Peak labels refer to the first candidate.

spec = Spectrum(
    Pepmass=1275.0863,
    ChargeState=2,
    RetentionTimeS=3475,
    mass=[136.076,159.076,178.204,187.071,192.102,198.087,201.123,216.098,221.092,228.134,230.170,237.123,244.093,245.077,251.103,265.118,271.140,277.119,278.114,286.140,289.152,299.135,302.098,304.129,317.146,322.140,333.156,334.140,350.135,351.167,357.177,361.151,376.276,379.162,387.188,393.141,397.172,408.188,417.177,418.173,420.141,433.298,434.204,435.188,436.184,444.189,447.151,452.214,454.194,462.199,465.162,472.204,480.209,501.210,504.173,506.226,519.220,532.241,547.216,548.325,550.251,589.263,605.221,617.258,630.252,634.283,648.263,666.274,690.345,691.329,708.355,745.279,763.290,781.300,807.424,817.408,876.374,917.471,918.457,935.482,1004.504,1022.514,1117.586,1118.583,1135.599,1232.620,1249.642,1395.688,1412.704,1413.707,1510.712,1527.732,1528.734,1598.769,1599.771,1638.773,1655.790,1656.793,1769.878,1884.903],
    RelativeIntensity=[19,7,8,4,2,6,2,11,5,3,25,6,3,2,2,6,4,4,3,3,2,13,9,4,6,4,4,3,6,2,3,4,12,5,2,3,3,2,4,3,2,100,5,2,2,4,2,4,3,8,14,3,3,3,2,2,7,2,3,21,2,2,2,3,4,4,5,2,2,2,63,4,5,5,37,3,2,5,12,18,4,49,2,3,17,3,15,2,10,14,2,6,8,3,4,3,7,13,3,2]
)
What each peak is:
ion	m/z
y2	433.298
y4	708.355
y7	1022.514
y5	807.424
cleaved tag	230.170
y3	548.325
imm Y	136.076
y6	935.482
y8	1135.599
y9	1249.642
y10 isotope	1413.707
internal YGED	465.162
y13 isotope	1656.793
b4-H2O	299.135
y6-NH3	918.457
y1	376.276
b3	216.098
y10	1412.704
internal GED	302.098
y11 isotope	1528.734
b5-H2O	462.199
b2	159.076
y13	1655.790
b6-H2O	519.220
y11	1527.732
b4	317.146
internal TY-CO	237.123
internal YGE	350.135
b3-H2O	198.087
internal TY	265.118
b8-H2O	763.290
internal YG	221.092
b8	781.300
b7-H2O	648.263
internal GGTY	379.162
y6-H2O	917.471
y12 isotope	1599.771
internal GE	187.071
internal GTY-H2O	304.129
internal GTY	322.140
y7-H2O	1004.504
a5	452.214
b5	480.209
y13-NH3	1638.773
internal DYN	393.141
internal DLGA	357.177
y9-NH3	1232.620
internal YN	278.114
y12	1598.769
internal GAD	244.093
internal NL	228.134
y8-H2O isotope	1118.583
internal DLG	286.140
y10-NH3	1395.688
internal ED	245.077
b7	666.274
y11-NH3	1510.712
internal LS	201.123
y8-H2O	1117.586
y4-H2O	690.345
b9-H2O	876.374
y4-NH3	691.329
internal DYNL	506.226
a4	289.152
Best hit: TGGTYGEDLGADYNLSQVC(cam)DGK(tmt)
ID confidence: confident, 99%
PTMs: carbamidomethylation on C19 and a TMT 6/10/11-plex tag on K22
Calculated mass: 2548.1591 Da
Intensity explained: 86%
Backbone bonds with an ion: 19 of 21
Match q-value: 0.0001
From protein: Fatty acid synthase (Fasn, P19096)
Measured neutral mass: 2548.158 Da
Order not fixed by the main ion series: T1-G2, G6-E7

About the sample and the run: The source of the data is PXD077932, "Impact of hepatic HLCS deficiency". The specimen is from Mus musculus. Sample details: run type: fraction series; material: liver; genotype: Hlcs floxed; time: 24 h fasted; tmt mix: eGFP-injected control and iCre-injected Hlcs liver knockout; fraction: 10. Proteins were subjected to digestion with trypsin. Fragmentation by HCD; spectra measured on Orbitrap Fusion Lumos.